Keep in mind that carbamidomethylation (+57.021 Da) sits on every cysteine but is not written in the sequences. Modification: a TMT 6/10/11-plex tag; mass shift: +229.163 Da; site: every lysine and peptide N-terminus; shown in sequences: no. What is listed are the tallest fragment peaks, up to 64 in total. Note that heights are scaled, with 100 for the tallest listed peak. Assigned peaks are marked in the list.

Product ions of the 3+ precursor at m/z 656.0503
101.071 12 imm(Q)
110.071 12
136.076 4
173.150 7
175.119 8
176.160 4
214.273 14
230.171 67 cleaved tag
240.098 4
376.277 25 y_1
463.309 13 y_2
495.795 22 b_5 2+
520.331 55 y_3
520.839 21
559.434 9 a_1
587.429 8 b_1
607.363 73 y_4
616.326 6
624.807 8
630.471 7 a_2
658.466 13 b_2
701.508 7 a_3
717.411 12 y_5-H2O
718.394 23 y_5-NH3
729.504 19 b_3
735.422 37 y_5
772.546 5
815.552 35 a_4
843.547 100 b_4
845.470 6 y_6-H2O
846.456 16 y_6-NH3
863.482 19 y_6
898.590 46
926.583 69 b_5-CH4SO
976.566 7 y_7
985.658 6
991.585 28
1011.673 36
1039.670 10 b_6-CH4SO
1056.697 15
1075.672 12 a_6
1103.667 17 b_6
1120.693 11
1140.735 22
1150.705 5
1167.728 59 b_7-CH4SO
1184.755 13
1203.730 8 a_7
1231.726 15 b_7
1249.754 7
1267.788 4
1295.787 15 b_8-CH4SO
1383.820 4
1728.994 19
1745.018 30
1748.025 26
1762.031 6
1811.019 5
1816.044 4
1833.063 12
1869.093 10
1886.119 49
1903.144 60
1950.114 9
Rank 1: KAANM(ox)LQQSGSK
Confidence in the match: 0.99
Close rivals: none
Modifications: oxidation on M5; Molecular formula: C75[13C]12H151N20[15N]3O25S; Precursor mass error: +0.2 ppm; Share of listed intensity explained: 60%; Cleavages seen: 11 of 11; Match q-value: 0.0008; Taxon: Homo sapiens; Precursor neutral mass: 1965.129 Da

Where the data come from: Organism: Homo sapiens. Experimental condition: strain: iPSC line with NKX2-1 GFP and SFTPC tdTomato reporters; material: iPSC-derived alveolar epithelial type 2 cells; genotype: doxycycline-inducible KRAS G12D in AAVS1; extract: whole proteome; tmt mix: doxycycline vs vehicle. Proteins were proteolysed with trypsin. Instrument: Q Exactive HF-X. These are deconvoluted peaks, so an ion of higher charge, the precursor included, can appear at its 1+ m/z.